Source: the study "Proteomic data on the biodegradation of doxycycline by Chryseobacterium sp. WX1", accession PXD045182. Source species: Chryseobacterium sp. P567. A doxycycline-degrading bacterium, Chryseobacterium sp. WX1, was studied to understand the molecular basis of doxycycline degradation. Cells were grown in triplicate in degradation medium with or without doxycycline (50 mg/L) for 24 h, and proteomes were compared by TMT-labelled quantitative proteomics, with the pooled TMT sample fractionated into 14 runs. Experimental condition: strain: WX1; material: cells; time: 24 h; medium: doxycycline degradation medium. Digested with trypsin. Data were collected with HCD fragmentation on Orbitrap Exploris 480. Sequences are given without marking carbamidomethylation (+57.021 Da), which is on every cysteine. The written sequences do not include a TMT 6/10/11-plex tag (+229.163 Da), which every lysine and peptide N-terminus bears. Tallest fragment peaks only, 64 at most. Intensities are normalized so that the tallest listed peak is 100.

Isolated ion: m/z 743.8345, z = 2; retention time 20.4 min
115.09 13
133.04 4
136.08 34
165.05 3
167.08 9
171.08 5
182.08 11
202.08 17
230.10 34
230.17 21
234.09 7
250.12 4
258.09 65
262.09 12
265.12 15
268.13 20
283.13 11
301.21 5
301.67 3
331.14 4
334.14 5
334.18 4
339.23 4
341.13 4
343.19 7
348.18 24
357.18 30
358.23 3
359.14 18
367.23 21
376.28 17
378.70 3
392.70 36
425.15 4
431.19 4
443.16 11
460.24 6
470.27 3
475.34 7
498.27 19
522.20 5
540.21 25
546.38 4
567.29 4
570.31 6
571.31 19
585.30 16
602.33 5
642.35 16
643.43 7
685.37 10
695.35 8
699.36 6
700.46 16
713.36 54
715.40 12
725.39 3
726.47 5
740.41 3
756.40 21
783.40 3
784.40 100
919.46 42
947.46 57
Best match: HMSQAYPCTY
Est. probability: 0.99
Molecular formula: C62[13C]4H96N15[15N]O19S2; Error: -2.6 ppm; Cleavages seen: 9 of 9; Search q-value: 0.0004; Termini: one end was not made by the enzyme
Peak assignments: 133.04 is Imm-C(cam), 136.08 is Imm-Y, 182.08 is y1, 230.10 is internal-PC-CO, 230.17 is tag ion, 234.09 is internal-CT-CO, 258.09 is internal-PC, 262.09 is internal-CT, 265.12 is y2-H2O, 283.13 is y2, 339.23 is a1, 341.13 is internal-PCT-H2O, 359.14 is internal-PCT, 367.23 is b1, 392.70 is b5(2+), 425.15 is y3-H2O, 443.16 is y3, 470.27 is a2, 498.27 is b2, 522.20 is y4-H2O, 540.21 is y4, 567.29 is b3-H2O, 585.30 is b3, 685.37 is a4, 695.35 is b4-H2O, 713.36 is b4, 756.40 is a5, 784.40 is b5, 919.46 is a6, 947.46 is b6